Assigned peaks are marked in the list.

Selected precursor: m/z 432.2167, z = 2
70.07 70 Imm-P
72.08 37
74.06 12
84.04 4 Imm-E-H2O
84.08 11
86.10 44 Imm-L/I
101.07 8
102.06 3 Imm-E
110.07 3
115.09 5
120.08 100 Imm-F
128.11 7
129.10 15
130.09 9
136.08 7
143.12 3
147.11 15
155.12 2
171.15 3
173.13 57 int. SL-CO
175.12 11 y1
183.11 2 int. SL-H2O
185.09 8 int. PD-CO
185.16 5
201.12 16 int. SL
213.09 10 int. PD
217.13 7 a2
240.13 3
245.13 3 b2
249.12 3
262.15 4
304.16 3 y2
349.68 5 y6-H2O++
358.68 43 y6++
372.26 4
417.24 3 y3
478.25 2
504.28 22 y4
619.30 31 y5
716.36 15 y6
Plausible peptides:
* FPDSLER (prob. 99%)
Chemical formula: C38H58N10O13
Explained intensity: 74%
Bonds covered: 6 of 6
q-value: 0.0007
Protein's organism: Methanothermobacter thermautotrophicus
Observed mass: 862.419 Da
Order not fixed by the main ion series: none

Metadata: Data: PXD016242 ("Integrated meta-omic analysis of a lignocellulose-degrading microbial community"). Experimental condition: organism: SEM1b microbial consortium (Ruminiclostridium thermocellum, Coprothermobacter proteolyticus, Methanothermobacter thermautotrophicus and others); material: cells from culture; medium: spruce cellulose medium; time: 23 h. Digestion protease: trypsin. Which instrument and fragmentation? Q Exactive and HCD.